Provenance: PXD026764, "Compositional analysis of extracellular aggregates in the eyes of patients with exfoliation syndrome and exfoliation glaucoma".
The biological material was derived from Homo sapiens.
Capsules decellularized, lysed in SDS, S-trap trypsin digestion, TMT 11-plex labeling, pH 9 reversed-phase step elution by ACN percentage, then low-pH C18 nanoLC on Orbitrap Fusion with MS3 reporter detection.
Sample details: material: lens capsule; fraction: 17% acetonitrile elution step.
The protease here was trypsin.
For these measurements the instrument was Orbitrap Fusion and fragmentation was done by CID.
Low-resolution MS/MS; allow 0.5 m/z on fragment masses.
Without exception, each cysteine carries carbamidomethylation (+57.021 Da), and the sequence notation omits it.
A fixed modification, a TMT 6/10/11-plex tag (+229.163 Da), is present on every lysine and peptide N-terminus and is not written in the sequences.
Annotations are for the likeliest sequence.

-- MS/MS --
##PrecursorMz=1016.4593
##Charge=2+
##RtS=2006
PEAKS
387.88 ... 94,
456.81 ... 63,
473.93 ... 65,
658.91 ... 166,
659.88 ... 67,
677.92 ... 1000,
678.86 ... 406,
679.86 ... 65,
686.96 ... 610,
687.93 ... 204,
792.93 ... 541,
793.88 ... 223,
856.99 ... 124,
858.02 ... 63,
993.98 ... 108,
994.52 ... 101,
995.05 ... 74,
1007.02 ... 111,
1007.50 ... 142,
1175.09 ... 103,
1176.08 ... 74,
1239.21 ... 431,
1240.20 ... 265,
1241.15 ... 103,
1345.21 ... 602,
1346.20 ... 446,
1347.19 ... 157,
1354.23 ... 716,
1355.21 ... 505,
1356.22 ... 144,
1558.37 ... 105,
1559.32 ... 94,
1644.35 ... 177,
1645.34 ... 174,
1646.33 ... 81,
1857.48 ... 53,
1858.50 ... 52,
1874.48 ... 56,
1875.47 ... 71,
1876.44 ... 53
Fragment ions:
473.93  y4
677.92  y6 +GF
792.93  y7 +D
1175.09  y11
1345.21  y13 +P[Oxidation]G
1644.35  y16 +P[Oxidation]GE
387.88  b2 +GT
686.96  b5 +P[Oxidation]GE
856.99  b7 +P[Oxidation]G
1239.21  b11
1354.23  b12 +D
1558.37  b14 +GF
1857.48  b17 +P[Oxidation]GE
456.81  y4-NH3
658.91  a5
1007.02  precursor-H2O 2+
678.86  y6 13C
687.93  b5 13C
793.88  y7 13C
858.02  b7 13C
1176.08  y11 13C
1240.20  b11 13C
1346.20  y13 13C
1355.21  b12 13C
1559.32  b14 13C
1645.34  y16 13C
1858.50  b17 13C
Proposed peptides:
- GTP[Oxidation]GEP[Oxidation]GPP[Oxidation]GDDGFP[Oxidation]GER (0.35)
- other (0.65)
Observed mass: 2030.904 Da